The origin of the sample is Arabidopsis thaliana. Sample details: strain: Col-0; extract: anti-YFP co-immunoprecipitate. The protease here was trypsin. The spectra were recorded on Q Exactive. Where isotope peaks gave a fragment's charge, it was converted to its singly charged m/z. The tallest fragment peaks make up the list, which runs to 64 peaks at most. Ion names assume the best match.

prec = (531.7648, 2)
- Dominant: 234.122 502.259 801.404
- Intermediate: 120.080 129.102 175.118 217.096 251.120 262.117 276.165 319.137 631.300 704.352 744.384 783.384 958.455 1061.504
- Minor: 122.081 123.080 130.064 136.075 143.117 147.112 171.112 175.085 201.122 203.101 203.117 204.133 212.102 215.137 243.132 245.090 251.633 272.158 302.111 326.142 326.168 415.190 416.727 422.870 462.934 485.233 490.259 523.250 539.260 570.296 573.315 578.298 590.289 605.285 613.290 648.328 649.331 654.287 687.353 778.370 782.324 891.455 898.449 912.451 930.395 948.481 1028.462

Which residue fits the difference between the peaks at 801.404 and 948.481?
Gap of 147.077 observed, consistent with residue mass 147.068 for phenylalanine (F).

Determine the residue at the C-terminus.
Arginine, symbol R.

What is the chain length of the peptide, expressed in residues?
Residue count: 9.

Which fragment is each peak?
120.080  F immonium
143.117  int. GI-CO
171.112  int. GI
175.118  y1
215.137  int. IE-CO
234.122  a2
243.132  int. IE
245.090  b2-NH3
251.633  y4^2
262.117  b2
276.165  y2
302.111  b3-NH3
319.137  b3
415.190  b4-NH3
485.233  y4-NH3
502.259  y4
523.250  parent-NH3^2
613.290  y5-H2O
631.300  y5
744.384  y6
801.404  y7
948.481  y8

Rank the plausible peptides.
NFGIEPETR
P(correct): 99%
Lower-ranked matches: none close

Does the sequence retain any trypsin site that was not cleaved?
Missed cleavages: none.

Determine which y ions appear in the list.
y1, y2, y4, y5, y6, y7 and y8.

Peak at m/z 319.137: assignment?
mz=319.137; ion=b3; description=the first 3 residues (NFG), charge 1+